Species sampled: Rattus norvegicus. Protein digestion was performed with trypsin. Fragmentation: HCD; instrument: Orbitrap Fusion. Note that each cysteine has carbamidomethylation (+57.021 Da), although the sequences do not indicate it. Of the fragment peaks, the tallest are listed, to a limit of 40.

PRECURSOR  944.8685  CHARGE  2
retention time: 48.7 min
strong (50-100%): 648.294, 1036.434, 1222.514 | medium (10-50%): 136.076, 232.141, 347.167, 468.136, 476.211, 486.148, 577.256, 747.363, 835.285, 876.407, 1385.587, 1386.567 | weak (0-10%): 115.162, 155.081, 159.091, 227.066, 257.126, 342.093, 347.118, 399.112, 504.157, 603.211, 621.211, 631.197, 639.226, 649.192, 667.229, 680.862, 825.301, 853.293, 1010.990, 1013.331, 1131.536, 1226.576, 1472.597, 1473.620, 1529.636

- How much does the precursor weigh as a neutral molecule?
  1887.722 Da, calculated as (m/z − 1.00728) × 2.

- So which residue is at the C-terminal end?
  That is arginine (R).

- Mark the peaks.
  y2 +GR 232.14 | y3 +D 347.17 | y4 +E 476.21 | y5 +T 577.26 | y6 +A 648.29 | y7 +V 747.36 | y8 +E 876.41 | y9 +C 1036.43 | y10 +W 1222.51 | y11 +Y 1385.59 | y12 +S 1472.60 | y13 +G 1529.64 | b5 504.16 | b6 +Y 667.23 | b7 +W 853.29 | b8 +C 1013.33 | b2-H2O 227.07 | b3-H2O 342.09 | b4-H2O 399.11 | b5-H2O 486.15 | b7-H2O 835.29 | a6 639.23 | a7 825.30 | int. WC 347.12 | imm. Y 136.08 | imm. W 159.09

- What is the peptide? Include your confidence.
  EDDGSYWCEVATEDGR
Posterior probability: 0.99